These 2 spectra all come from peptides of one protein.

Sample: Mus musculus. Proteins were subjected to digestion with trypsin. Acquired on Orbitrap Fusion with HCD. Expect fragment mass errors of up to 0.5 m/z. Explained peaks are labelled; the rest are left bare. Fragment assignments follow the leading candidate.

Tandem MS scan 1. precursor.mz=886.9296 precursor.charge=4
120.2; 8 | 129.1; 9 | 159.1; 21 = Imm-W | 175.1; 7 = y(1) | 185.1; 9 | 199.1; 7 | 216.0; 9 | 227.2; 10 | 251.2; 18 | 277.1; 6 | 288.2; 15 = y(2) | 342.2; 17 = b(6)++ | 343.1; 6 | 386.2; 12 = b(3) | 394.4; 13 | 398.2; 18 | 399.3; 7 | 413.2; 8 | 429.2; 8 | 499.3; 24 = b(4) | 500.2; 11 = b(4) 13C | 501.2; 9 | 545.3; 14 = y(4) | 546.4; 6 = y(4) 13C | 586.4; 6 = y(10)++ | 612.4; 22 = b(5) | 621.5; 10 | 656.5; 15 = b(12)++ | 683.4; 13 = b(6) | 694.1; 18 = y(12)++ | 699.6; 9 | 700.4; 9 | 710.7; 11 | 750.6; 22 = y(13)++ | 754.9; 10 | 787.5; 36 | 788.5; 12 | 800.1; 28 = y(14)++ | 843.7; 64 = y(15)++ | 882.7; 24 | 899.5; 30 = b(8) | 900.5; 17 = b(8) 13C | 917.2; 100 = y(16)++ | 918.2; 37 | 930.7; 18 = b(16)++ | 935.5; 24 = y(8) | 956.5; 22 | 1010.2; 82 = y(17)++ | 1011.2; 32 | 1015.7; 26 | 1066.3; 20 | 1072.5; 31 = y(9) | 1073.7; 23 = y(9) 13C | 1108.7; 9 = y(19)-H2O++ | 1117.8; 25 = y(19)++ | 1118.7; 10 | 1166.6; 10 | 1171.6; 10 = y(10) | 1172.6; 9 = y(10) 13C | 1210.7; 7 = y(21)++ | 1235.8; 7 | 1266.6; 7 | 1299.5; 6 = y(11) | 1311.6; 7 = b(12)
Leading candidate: TFHLIAESPEDASQWFSVLSQVHSSTDQEIR
ID confidence: very high

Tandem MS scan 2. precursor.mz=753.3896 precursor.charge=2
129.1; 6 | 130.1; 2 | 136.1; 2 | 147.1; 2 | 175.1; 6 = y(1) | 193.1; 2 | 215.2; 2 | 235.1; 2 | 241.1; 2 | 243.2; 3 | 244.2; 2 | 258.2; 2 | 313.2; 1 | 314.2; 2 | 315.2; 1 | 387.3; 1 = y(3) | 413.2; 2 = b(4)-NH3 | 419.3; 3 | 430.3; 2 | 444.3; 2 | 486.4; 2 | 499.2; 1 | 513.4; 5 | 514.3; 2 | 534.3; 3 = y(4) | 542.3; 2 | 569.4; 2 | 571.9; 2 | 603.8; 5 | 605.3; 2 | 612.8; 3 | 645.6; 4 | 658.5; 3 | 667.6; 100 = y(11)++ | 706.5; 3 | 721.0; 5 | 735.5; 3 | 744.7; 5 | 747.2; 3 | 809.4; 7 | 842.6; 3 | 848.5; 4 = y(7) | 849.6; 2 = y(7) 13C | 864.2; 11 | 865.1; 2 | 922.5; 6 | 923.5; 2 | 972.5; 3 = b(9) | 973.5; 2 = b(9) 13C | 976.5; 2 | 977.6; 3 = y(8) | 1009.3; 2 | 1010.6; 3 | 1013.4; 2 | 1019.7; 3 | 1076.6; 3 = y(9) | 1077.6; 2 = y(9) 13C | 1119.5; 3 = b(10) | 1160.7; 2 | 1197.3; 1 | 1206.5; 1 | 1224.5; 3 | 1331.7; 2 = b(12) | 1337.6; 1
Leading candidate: GDTRVEGQEFIVR
ID confidence: very high

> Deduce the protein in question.
Unconventional myosin-X (Myo10, F8VQB6).